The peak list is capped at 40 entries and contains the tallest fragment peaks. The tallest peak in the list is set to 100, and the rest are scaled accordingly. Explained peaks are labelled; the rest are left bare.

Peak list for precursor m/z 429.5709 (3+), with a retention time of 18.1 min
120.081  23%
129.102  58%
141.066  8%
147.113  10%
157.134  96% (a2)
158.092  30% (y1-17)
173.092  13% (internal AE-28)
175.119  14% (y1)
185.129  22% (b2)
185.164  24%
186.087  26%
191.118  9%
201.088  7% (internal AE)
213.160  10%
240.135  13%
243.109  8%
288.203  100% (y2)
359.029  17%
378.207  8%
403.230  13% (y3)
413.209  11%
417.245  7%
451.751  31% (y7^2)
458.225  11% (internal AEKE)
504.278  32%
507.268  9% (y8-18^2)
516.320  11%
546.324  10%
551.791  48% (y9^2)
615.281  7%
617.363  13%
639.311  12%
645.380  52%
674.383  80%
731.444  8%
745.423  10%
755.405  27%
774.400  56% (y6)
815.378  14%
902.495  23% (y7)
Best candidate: AIAEKEEIDIR (confidence 0.99)
PTMs: none; Calculated monoisotopic mass: 1285.6878 Da; Share of listed intensity explained: 48%; Bond coverage: 6 of 10; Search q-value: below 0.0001; Precursor neutral mass: 1285.691 Da; Order taken from the database: A1-I2, A3-E4, E6-I8

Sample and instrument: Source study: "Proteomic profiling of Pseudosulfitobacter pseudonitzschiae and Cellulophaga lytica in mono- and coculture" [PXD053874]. Species listed for the study: Cellulophaga lytica and Pseudosulfitobacter pseudonitzschiae. The study examines how coculture on agar affects the proteomes of the marine bacteria Pseudosulfitobacter pseudonitzschiae SW and Cellulophaga lytica PlyA2, which interact through microbial hitchhiking. Monocultures of each strain and cocultures were grown on rich marine agar, with four biological replicate plates per condition, and analysed by label-free shotgun proteomics. Sample conditions: material: cells from agar colonies; medium: RMAR agar (1.2% agar). The digestion used trypsin. Which instrument and fragmentation? Orbitrap Exploris 480 and HCD.